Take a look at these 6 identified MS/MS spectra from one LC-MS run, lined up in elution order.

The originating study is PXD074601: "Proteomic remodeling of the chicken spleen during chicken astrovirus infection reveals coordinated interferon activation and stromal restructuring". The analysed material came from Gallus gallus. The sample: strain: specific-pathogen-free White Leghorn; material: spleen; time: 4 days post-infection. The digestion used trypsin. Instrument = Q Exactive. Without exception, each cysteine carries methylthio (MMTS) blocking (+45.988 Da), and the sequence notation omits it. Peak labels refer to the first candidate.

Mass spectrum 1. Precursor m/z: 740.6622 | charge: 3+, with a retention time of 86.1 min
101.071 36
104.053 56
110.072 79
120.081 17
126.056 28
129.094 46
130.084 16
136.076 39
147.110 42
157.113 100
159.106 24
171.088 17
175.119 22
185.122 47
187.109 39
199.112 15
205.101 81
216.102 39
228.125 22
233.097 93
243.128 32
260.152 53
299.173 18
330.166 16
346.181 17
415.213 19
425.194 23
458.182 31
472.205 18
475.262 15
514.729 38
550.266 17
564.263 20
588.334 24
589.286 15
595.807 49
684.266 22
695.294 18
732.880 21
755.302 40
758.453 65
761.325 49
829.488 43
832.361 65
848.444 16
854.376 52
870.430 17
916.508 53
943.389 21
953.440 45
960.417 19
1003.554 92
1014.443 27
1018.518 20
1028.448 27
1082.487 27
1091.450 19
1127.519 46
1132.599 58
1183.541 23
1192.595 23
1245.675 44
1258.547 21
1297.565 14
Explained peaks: 101.07 = immonium Q | 104.05 = immonium M | 110.07 = immonium H | 120.08 = immonium F | 130.08 = y1-NH3 | 147.11 = y1 | 415.21 = y3 | 472.21 = y9-NH3++ | 514.73 = b9++ | 564.26 = b10++ | 589.29 = y5 | 761.33 = y7 | 832.36 = y8 | 943.39 = y9-NH3 | 960.42 = y9 | 1028.45 = b9 | 1091.45 = y10 | 1127.52 = b10 | 1258.55 = b11
Best hit: LPGTFHMDEVMQAGDSSHMK isolated at M+2 [probable, 90%]

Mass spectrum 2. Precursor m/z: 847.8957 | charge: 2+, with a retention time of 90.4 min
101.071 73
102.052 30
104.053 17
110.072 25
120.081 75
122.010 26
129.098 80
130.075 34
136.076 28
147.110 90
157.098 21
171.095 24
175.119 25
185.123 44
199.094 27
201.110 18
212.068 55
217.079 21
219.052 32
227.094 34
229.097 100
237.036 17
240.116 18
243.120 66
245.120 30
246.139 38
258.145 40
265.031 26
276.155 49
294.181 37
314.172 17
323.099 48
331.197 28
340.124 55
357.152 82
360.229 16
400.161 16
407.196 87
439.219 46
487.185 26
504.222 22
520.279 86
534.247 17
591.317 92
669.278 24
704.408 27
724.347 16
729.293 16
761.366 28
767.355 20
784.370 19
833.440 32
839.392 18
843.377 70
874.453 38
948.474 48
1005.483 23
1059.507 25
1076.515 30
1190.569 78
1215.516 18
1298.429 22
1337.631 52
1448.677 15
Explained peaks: 101.07 = immonium Q | 104.05 = immonium M | 120.08 = immonium F | 147.11 = y1 | 212.07 = b2-NH3 | 229.10 = b2 | 258.15 = y2-H2O | 276.16 = y2 | 314.17 = internal-EIA | 340.12 = b3-NH3 | 357.15 = b3 | 407.20 = y3 | 487.19 = b4-NH3 | 504.22 = b4 | 520.28 = y4 | 591.32 = y5 | 704.41 = y6 | 724.35 = y12-H2O++ | 729.29 = b6-NH3 | 833.44 = y7 | 948.47 = y8 | 1059.51 = y9-NH3 | 1076.52 = y9 | 1190.57 = y10 | 1337.63 = y11 | 1448.68 = y12-NH3
Best hit: NNQFNQDEIALMEK isolated at M+1 [confident, 99%]

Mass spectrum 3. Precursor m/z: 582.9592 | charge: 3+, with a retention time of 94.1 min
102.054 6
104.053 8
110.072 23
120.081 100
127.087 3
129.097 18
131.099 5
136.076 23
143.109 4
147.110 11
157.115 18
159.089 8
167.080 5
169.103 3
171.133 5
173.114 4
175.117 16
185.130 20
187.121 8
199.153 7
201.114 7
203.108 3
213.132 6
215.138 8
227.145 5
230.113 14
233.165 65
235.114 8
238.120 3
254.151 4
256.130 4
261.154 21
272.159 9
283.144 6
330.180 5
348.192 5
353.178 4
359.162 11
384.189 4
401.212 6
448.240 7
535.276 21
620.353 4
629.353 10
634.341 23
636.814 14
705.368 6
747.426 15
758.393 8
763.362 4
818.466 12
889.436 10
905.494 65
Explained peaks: 102.05 = immonium E | 104.05 = immonium M | 110.07 = immonium H | 120.08 = immonium F | 175.12 = y1 | 213.13 = y3++ | 230.11 = b2 | 238.12 = internal-PSA-H2O | 256.13 = internal-PSA | 359.16 = b3 | 384.19 = internal-PSAQ | 629.35 = y5 | 636.81 = y11++ | 758.39 = y6 | 889.44 = y7
Best hit: TQEIPSAQMEGFLHR isolated at M+3 [confident, 99%]

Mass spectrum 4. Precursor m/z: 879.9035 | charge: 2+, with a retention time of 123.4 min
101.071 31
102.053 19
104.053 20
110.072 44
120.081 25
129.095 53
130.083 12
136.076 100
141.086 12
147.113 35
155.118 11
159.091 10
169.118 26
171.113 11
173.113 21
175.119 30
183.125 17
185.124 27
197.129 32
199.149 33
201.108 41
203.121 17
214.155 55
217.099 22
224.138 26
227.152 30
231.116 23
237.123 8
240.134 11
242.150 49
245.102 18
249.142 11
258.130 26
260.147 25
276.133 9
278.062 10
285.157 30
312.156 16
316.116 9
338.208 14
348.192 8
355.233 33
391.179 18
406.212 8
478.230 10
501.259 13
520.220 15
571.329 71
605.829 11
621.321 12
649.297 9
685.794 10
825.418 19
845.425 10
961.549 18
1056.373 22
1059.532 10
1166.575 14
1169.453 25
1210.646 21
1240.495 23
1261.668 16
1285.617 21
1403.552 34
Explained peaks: 101.07 = a1 | 102.05 = immonium E | 104.05 = immonium M | 136.08 = immonium Y | 147.11 = y1 | 214.16 = a2 | 224.14 = b2-H2O | 242.15 = b2 | 338.21 = b3-NH3 | 348.19 = internal-IYA | 355.23 = b3 | 406.21 = y3 | 571.33 = b5-H2O | 649.30 = y5 | 1056.37 = y8 | 1169.45 = y9 | 1240.50 = y10 | 1403.55 = y11
Best hit: QLIYALCEEENMQK isolated at M+1 [confident, 99%]

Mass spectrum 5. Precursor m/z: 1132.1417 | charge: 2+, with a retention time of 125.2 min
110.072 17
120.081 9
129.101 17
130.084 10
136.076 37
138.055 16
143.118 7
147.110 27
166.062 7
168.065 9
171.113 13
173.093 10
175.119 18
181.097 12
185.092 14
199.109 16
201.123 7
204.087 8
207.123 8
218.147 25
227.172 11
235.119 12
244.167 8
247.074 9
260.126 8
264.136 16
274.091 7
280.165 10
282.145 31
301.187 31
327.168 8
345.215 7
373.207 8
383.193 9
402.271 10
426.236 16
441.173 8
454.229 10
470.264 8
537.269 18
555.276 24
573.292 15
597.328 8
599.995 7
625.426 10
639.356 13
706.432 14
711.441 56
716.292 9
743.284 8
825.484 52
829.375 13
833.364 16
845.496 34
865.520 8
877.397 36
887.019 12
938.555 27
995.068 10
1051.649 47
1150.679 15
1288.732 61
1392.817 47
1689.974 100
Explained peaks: 129.10 = y1-H2O | 130.08 = y1-NH3 | 143.12 = internal-IG-CO | 171.11 = internal-IG | 173.09 = b2 | 181.10 = internal-TP-H2O | 185.09 = internal-PS | 199.11 = internal-TP | 201.12 = internal-TV | 244.17 = y2 | 301.19 = y3 | 426.24 = internal-PTVQ | 454.23 = b5-H2O | 555.28 = b6-H2O | 573.29 = b6 | 711.44 = y7 | 825.48 = y8 | 845.50 = y16++ | 887.02 = y17-H2O++ | 938.56 = y9 | 995.07 = y19++ | 1051.65 = y10 | 1392.82 = y13 | 1689.97 = y16
Best hit: TATPTTPTVQNVLINPSLIGPK isolated at M+1 [probable, 90%]

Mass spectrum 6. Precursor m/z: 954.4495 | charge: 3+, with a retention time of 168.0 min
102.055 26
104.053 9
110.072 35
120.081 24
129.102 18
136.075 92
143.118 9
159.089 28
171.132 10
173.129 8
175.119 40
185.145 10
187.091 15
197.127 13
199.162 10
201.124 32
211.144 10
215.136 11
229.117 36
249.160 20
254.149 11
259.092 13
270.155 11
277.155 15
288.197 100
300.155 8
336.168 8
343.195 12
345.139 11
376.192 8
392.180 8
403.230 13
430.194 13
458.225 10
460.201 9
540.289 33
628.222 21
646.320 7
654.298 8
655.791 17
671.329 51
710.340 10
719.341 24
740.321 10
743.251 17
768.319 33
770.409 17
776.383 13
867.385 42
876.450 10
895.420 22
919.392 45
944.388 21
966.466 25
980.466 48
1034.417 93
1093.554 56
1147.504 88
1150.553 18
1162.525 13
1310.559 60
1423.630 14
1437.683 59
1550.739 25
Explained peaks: 102.06 = immonium E | 104.05 = immonium M | 110.07 = immonium H | 136.08 = immonium Y | 175.12 = y1 | 201.12 = a2 | 229.12 = b2 | 249.16 = internal-LY-CO | 259.09 = internal-EE | 277.16 = internal-LY | 288.20 = y2 | 300.16 = internal-GEL | 336.17 = y5++ | 345.14 = internal-GTGE | 392.18 = internal-YLD | 403.23 = y3 | 460.20 = y7++ | 540.29 = y4 | 654.30 = y5-NH3 | 655.79 = y10++ | 671.33 = y5 | 710.34 = b14-H2O++ | 719.34 = b14++ | 740.32 = a7 | 768.32 = b7 | 770.41 = y6 | 867.39 = b8 | 919.39 = y7 | 980.47 = b9 | 1034.42 = y8 | 1093.55 = b10 | 1147.50 = y9 | 1150.55 = b11 | 1310.56 = y10 | 1423.63 = y11 | 1437.68 = b14
Best hit: VEESGEHVILGTGELYLDCVMHDLR isolated at M+1 [confident, 99%]